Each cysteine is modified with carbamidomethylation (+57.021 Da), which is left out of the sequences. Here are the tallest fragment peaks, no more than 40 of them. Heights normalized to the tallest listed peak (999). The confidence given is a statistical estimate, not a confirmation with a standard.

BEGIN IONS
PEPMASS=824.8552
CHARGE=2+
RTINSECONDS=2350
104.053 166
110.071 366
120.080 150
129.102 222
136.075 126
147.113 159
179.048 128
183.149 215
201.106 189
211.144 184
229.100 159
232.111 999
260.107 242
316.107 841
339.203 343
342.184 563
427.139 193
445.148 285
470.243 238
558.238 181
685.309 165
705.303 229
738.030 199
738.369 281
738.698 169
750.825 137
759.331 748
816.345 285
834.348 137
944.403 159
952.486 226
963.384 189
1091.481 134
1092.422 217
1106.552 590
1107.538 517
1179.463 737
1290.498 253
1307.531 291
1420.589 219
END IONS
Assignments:
mz,ion
179.048,y1
316.107,y2
445.148,y3
558.238,y4
705.303,y5
834.348,y6
963.384,y7
1092.422,y8
1179.463,y9
1307.531,y10
1420.589,y11
759.331,y12^2+
229.100,b2
342.184,b3
470.243,b4
944.403,b8
1091.481,b9
427.139,y3-H2O
1290.498,y10-NH3
750.825,y12-NH3^2+
201.106,a2
816.345,parent-NH3^2+
183.149,internal PL-CO
211.144,internal PL
339.203,internal PLQ
104.053,imm(M)
110.071,imm(H)
120.080,imm(F)
Best hit: MPLQSEEEFIEHC
Probability: 50%
Alternative assignments: MPLQSEEEFLEHC (50%)
These differ only by I and L, which have the same mass.
Precursor neutral mass: 1647.696 Da

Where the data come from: Recorded for this sample: run type: standard; material: synthetic tryptic peptide pool. Spectra from Orbitrap Fusion ETD, fragmentation method HCD. No biological sample was used; the peptides were synthesised.